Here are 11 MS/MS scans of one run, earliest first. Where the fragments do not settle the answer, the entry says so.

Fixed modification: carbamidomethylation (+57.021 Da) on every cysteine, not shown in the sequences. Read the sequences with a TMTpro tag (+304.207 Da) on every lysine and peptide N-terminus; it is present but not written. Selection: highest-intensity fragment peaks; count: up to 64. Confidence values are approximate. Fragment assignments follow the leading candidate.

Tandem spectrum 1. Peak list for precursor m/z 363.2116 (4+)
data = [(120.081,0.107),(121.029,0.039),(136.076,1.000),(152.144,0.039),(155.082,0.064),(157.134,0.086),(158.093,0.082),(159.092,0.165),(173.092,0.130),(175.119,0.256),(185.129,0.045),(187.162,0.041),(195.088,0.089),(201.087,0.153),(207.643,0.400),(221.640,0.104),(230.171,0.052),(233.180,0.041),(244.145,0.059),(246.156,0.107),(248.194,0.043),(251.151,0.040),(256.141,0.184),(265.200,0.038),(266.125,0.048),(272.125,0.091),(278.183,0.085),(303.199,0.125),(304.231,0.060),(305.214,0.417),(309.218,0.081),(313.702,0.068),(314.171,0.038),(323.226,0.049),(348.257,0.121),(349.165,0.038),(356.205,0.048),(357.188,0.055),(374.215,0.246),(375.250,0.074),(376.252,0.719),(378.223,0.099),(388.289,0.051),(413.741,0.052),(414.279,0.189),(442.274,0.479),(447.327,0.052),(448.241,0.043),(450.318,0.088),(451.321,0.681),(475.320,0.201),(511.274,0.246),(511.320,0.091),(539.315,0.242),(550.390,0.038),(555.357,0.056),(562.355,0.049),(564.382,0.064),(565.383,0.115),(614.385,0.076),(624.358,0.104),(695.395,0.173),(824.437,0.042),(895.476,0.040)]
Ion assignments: 175.12 = y1 +R, 246.16 = y2 +A, 374.22 = y3 +Q, 511.27 = y4 +H, 256.14 = y4^2, 624.36 = y5 +L, 695.40 = y6 +A, 824.44 = y7 +E, 895.48 = y8 +A, 448.24 = y8^2, 442.27 = b1 +H, 221.64 = b1^2, 555.36 = b2 +L, 278.18 = b2^2, 313.70 = b3^2 +A, 378.22 = b4^2 +E, 413.74 = b5^2 +A, 158.09 = y1-NH3, 356.21 = y3-H2O, 357.19 = y3-NH3, 414.28 = a1, 272.13 = internal AEA, 314.17 = internal LAE, 305.21 = intact tag
Interpretation: HLAEALHQAR (99%)
From protein: Chitinase domain-containing protein 1 (Chid1, Q922Q9)
Order not fixed by the main ion series: none

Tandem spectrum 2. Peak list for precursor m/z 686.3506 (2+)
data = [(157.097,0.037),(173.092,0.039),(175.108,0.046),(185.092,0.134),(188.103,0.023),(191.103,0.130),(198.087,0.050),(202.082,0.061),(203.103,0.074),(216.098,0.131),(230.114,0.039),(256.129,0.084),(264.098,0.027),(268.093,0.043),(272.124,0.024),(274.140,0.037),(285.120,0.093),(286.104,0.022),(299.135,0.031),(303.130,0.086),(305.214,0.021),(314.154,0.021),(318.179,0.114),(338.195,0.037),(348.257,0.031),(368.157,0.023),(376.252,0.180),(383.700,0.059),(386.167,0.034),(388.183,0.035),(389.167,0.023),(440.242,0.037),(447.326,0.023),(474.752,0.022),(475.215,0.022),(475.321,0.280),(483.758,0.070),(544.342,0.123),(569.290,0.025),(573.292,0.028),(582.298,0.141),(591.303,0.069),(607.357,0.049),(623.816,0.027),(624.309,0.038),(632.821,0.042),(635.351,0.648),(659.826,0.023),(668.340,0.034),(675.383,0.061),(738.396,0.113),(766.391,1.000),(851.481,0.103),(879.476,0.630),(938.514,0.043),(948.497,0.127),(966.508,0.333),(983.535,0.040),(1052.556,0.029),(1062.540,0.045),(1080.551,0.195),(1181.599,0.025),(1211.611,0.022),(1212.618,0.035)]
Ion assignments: 191.10 = y2 +TA, 376.25 = b1 +A, 475.32 = b2 +V, 635.35 = b3 +C, 766.39 = b4 +M, 879.48 = b5 +L, 966.51 = b6 +S, 1080.55 = b7 +N, 1181.60 = b8 +T, 173.09 = y2-H2O, 274.14 = y3-H2O, 388.18 = y4-H2O, 389.17 = y4-NH3, 475.22 = y5-H2O, 948.50 = b6-H2O, 1062.54 = b7-H2O, 348.26 = a1, 447.33 = a2, 607.36 = a3, 738.40 = a4, 851.48 = a5, 938.51 = a6, 1052.56 = a7, 175.11 = internal TT-CO, 185.09 = internal TT-H2O, 188.10 = internal NT-CO, 198.09 = internal NT-H2O, 202.08 = internal SN, 203.10 = internal TT, 216.10 = internal NT, 285.12 = internal SNT-H2O, 303.13 = internal SNT, 305.21 = intact tag
Interpretation: AVCMLSNTTA (99%)
Order not fixed by the main ion series: T9-A10

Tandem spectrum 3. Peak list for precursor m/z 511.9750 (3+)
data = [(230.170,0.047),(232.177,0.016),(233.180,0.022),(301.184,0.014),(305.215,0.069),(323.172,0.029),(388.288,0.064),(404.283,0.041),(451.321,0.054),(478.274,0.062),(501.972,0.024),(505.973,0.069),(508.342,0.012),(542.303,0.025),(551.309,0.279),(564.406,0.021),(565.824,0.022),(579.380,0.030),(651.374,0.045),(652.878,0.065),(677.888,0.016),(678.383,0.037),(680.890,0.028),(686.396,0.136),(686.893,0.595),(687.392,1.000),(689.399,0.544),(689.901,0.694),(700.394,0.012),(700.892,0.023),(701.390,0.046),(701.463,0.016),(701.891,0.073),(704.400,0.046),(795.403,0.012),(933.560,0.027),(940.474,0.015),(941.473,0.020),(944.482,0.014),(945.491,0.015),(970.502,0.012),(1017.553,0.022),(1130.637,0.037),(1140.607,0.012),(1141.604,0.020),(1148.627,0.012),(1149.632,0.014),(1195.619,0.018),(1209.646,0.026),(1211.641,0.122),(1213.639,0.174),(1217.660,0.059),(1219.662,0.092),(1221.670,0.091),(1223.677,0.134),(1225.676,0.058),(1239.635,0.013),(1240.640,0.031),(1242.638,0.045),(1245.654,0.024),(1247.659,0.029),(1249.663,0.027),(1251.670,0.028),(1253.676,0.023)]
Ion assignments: none
Interpretation: unassigned

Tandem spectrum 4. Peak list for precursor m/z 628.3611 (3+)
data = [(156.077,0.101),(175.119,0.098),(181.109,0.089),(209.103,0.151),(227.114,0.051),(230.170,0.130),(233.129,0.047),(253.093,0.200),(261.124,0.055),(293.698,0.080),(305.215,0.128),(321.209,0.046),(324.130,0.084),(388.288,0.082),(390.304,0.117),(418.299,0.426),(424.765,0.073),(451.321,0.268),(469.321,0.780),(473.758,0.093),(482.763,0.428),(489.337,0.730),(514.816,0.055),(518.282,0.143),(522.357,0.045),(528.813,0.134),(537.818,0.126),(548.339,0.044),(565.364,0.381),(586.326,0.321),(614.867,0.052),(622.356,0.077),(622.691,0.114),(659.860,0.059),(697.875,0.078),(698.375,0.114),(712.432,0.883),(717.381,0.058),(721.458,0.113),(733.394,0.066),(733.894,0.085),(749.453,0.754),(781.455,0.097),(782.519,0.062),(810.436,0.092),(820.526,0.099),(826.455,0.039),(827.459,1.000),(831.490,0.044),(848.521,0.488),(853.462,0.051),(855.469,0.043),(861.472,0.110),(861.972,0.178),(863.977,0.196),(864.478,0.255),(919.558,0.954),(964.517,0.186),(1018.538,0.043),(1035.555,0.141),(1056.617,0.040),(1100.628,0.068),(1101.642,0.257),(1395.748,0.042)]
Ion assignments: 451.32 = y1 +K, 565.36 = y2 +N, 712.43 = y3 +F, 827.46 = y4 +N[+0.9840], 964.52 = y5 +H, 482.76 = y5^2, 1035.56 = y6 +A, 518.28 = y6^2, 697.88 = y9^2 +PYV, 733.39 = y10^2 +A, 418.30 = b1 +I, 489.34 = b2 +A, 749.45 = b4 +PY, 848.52 = b5 +V, 919.56 = b6 +A, 1056.62 = b7 +H, 528.81 = b7^2, 586.33 = b8^2 +N[+0.9840], 659.86 = b9^2 +F, 548.34 = y2-NH3, 810.44 = y4-NH3, 1018.54 = y6-NH3, 390.30 = a1, 721.46 = a4, 820.53 = a5, 622.36 = prec-H2O^3, 622.69 = prec-NH3^3, 181.11 = internal AH-CO, 209.10 = internal AH, 233.13 = internal PY-CO, 253.09 = internal HN[+0.9840], 261.12 = internal PY, 324.13 = internal AHN[+0.9840], 305.22 = intact tag, 698.38 = y9^2 13C, 733.89 = y10^2 13C
Interpretation: IAPYVAHN[+0.9840]FNK (99%)
Order not fixed by the main ion series: P3-Y4

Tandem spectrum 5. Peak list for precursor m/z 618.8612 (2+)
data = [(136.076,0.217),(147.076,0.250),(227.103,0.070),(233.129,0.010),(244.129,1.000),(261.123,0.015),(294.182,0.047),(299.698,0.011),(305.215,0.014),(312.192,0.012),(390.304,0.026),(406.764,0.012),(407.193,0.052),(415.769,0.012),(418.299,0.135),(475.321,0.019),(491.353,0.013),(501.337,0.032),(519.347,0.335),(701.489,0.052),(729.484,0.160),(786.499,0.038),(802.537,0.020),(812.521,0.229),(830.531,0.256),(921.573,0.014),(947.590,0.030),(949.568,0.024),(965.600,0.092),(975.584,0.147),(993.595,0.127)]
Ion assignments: 147.08 = y1 +Q, 244.13 = y2 +P, 407.19 = y3 +Y, 418.30 = b1 +L, 519.35 = b2 +T, 729.48 = b4 +PI, 830.53 = b5 +T, 993.60 = b6 +Y, 227.10 = y2-NH3, 501.34 = b2-H2O, 812.52 = b5-H2O, 975.58 = b6-H2O, 390.30 = a1, 491.35 = a2, 701.49 = a4, 802.54 = a5, 965.60 = a6, 233.13 = internal YP-CO, 261.12 = internal YP, 294.18 = internal TPI-H2O, 312.19 = internal TPI, 136.08 = Y immonium, 305.22 = intact tag
Interpretation: LTPITYPQ (99%)
From protein: Ras-related C3 botulinum toxin substrate 1 (Rac1, P63001)
Order not fixed by the main ion series: P3-I4

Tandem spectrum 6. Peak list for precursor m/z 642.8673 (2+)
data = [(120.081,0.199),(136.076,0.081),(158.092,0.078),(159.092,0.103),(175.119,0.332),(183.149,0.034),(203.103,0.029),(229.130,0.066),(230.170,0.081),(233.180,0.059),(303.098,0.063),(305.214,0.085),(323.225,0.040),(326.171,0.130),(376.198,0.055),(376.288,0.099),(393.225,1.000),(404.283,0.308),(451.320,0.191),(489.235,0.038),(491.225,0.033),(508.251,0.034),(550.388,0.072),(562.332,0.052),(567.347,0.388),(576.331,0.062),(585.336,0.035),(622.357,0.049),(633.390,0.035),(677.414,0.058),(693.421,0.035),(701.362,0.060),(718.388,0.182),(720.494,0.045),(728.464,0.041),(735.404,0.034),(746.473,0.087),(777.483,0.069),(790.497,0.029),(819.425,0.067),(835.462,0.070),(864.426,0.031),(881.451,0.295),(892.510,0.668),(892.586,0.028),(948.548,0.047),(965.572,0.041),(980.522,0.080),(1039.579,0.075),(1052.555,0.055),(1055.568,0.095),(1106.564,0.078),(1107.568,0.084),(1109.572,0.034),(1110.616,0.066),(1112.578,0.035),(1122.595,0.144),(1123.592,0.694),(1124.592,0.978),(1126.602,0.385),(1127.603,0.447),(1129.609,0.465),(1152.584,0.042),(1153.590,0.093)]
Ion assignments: 175.12 = y1 +R, 393.23 = y3 +FA, 508.25 = y4 +D, 718.39 = y6 +PL, 881.45 = y7 +Y, 404.28 = b1 +V, 567.35 = b2 +Y, 777.48 = b4 +PL, 892.51 = b5 +D, 1039.58 = b6 +F, 1110.62 = b7 +A, 158.09 = y1-NH3, 229.13 = y2-NH3, 376.20 = y3-NH3, 491.23 = y4-NH3, 701.36 = y6-NH3, 864.43 = y7-NH3, 376.29 = a1, 326.17 = internal PLD, 489.24 = internal YPLD, 120.08 = F immonium, 136.08 = Y immonium, 305.21 = intact tag
Interpretation: VYPLDFAR (99%)
Order not fixed by the main ion series: P3-L4

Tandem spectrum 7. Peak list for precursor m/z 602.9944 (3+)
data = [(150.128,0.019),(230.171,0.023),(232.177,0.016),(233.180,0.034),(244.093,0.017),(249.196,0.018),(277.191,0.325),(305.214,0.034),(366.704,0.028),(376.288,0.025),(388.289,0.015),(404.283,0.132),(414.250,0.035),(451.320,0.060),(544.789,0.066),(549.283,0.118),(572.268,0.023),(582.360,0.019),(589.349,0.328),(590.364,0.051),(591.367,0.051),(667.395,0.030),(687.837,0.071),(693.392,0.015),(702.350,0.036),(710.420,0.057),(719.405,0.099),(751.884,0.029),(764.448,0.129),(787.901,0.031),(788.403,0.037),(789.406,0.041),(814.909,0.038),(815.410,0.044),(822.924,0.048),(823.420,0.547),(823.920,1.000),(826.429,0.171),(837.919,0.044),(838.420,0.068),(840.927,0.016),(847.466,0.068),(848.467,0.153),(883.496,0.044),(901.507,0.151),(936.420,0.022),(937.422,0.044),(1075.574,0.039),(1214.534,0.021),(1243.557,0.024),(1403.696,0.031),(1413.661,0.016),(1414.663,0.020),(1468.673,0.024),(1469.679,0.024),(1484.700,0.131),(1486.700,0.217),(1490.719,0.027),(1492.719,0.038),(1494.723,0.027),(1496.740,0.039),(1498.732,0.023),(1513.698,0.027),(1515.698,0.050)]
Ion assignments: 451.32 = y1 +K, 582.36 = y2 +M, 710.42 = y3 +Q, 544.79 = y6^2 +QID[+21.9819], 1403.70 = y8 +WE, 702.35 = y8^2, 404.28 = b1 +V, 590.36 = b2 +W, 719.41 = b3 +E, 847.47 = b4 +Q, 693.39 = y3-NH3, 376.29 = a1, 305.21 = intact tag
Interpretation: VWEQIDQMK + a sodium ion in place of a proton (+21.982 Da) (site open) (40%)

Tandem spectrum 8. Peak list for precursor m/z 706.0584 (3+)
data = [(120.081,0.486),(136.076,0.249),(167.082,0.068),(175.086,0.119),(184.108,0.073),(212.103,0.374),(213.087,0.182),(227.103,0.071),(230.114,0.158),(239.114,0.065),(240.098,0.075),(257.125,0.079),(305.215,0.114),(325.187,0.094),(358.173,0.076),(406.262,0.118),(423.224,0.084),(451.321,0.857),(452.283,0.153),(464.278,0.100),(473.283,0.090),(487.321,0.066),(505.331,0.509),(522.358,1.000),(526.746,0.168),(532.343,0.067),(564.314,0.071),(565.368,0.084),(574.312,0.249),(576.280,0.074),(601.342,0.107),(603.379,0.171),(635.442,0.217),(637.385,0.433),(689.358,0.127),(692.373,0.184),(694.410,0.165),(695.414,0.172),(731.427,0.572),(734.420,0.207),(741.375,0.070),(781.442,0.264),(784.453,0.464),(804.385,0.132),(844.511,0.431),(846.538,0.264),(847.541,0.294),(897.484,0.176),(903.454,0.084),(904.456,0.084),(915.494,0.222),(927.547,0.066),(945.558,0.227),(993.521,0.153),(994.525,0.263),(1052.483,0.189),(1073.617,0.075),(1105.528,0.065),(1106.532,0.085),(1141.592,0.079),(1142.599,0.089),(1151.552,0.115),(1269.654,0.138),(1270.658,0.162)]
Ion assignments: 451.32 = y1 +K, 522.36 = y2 +A, 637.39 = y3 +D, 784.45 = y4 +F, 915.49 = y5 +M, 406.26 = b1 +T, 505.33 = b2 +V, 731.43 = b4 +PE, 844.51 = b5 +L, 945.56 = b6 +T, 1073.62 = b7 +Q, 897.48 = y5-H2O, 487.32 = b2-H2O, 927.55 = b6-H2O, 212.10 = internal TQ-H2O, 227.10 = internal PE, 230.11 = internal TQ, 257.13 = internal QQ, 358.17 = internal TQQ, 120.08 = F immonium, 305.22 = intact tag
Interpretation: TVPELTQQMFDAK (99%)
Order not fixed by the main ion series: P3-E4

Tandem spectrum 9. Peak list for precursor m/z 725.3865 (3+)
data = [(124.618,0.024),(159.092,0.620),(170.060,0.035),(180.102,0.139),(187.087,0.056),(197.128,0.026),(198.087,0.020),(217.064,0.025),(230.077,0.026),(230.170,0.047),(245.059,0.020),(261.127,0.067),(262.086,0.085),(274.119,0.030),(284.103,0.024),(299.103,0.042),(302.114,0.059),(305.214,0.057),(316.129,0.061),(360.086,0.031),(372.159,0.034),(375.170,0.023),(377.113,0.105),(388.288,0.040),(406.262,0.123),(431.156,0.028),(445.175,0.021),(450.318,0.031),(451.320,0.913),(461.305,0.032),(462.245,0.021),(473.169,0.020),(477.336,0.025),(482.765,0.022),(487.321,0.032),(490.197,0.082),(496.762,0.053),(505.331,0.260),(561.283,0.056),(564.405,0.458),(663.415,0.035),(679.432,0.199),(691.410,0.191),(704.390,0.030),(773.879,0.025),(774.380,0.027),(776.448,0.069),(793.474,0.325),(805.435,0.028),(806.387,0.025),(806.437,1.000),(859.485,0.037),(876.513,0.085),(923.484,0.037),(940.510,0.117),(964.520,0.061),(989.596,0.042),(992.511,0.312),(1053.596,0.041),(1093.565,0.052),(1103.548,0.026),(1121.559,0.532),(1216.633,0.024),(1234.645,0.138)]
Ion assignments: 451.32 = y1 +K, 564.41 = y2 +I, 679.43 = y3 +D, 793.47 = y4 +N, 940.51 = y5 +M[+15.9949], 1053.60 = y6 +L, 406.26 = b1 +T, 505.33 = b2 +V, 691.41 = b3 +W, 806.44 = b4 +D, 992.51 = b5 +W, 1121.56 = b6 +E, 1234.65 = b7 +L, 776.45 = y4-NH3, 876.51 = y5-CH4SO, 923.48 = y5-NH3, 462.25 = y5-NH3^2, 989.60 = y6-CH4SO, 487.32 = b2-H2O, 1103.55 = b6-H2O, 1216.63 = b7-H2O, 477.34 = a2, 663.42 = a3, 964.52 = a5, 1093.57 = a6, 230.08 = internal ND, 261.13 = internal LM[+15.9949], 262.09 = internal M[+15.9949]N, 274.12 = internal WD-CO, 302.11 = internal WD, 316.13 = internal WE, 375.17 = internal LM[+15.9949]N, 377.11 = internal M[+15.9949]ND, 431.16 = internal DWE, 490.20 = internal LM[+15.9949]ND, 159.09 = W immonium, 305.21 = intact tag
Interpretation: TVWDWELM[+15.9949]NDIK (99%)
From protein: Endoplasmin (Hsp90b1, P08113)
Order not fixed by the main ion series: none

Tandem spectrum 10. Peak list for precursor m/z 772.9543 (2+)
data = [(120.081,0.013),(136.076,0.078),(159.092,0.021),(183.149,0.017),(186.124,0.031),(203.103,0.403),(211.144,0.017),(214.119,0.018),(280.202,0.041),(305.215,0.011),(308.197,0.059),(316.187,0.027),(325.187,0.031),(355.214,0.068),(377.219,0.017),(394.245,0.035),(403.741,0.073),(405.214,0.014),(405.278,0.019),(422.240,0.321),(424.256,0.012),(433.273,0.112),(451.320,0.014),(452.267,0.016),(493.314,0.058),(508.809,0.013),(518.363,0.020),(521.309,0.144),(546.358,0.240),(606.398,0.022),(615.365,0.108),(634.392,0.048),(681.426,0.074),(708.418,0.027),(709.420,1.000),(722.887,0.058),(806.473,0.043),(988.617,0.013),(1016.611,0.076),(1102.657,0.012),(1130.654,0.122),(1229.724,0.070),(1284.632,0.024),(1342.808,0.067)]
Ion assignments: 203.10 = y2 +PS, 316.19 = y3 +L, 433.27 = b1 +Q, 546.36 = b2 +I, 709.42 = b3 +Y, 806.47 = b4 +P, 1016.61 = b6 +PI, 1130.65 = b7 +N, 1229.72 = b8 +V, 1342.81 = b9 +L, 405.28 = a1, 518.36 = a2, 681.43 = a3, 988.62 = a6, 1102.66 = a7, 183.15 = internal PI-CO, 186.12 = internal NV-CO, 211.14 = internal PI, 214.12 = internal NV, 308.20 = internal PPI, 325.19 = internal PIN, 422.24 = internal PPIN, 424.26 = internal PINV, 521.31 = internal PPINV, 634.39 = internal PPINVL, 136.08 = Y immonium, 305.22 = intact tag
Interpretation: QIYPPINVLPS (99%)
From protein: V-type proton ATPase subunit B, brain isoform (Atp6v1b2, P62814)
Order not fixed by the main ion series: P5-I6, P10-S11

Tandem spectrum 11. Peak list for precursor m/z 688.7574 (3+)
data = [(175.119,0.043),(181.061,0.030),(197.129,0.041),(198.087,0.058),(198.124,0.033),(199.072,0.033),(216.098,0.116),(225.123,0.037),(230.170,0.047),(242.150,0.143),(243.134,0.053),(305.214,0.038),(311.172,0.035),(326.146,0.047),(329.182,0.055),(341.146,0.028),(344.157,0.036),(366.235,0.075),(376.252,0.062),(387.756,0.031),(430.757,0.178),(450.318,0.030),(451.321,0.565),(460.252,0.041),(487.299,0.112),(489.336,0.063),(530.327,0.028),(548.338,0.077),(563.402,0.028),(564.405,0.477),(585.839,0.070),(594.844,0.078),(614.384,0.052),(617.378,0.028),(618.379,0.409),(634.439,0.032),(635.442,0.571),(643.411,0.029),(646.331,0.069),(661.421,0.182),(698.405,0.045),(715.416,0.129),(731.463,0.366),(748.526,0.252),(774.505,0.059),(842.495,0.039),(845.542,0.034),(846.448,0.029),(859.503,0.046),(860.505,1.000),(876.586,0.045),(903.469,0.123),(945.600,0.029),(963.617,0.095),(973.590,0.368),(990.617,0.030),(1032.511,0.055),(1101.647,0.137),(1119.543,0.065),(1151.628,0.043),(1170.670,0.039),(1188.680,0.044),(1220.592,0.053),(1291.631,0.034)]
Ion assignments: 451.32 = y1 +K, 564.41 = y2 +L, 635.44 = y3 +A, 748.53 = y4 +L, 876.59 = y5 +Q, 963.62 = y6 +S, 376.25 = b1 +A, 489.34 = b2 +L, 618.38 = b3 +E, 731.46 = b4 +I, 860.51 = b5 +E, 973.59 = b6 +L, 1101.65 = b7 +Q, 1188.68 = b8 +S, 945.60 = y6-H2O, 842.50 = b5-H2O, 1170.67 = b8-H2O, 198.09 = internal QS-H2O, 216.10 = internal QS, 225.12 = internal LE-H2O, 242.15 = internal LQ, 243.13 = internal LE, 311.17 = internal LQS-H2O, 326.15 = internal QSQ-H2O, 329.18 = internal LQS, 344.16 = internal QSQ, 305.21 = intact tag
Interpretation: ALEIELQSQLALK (99%)
From protein: Keratin, type I cytoskeletal 10 (KRT10, P13645)
Order not fixed by the main ion series: none

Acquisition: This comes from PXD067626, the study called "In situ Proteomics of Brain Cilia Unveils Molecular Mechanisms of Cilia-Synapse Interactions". The sample was obtained from Mus musculus. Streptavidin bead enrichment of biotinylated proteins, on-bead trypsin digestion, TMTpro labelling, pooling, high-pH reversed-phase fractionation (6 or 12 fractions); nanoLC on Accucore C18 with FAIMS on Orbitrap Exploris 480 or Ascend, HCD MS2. Sample conditions: extract: streptavidin-enriched biotinylated proteins; fraction: fraction 7. The proteins were cleaved with trypsin. Fragmentation type: HCD.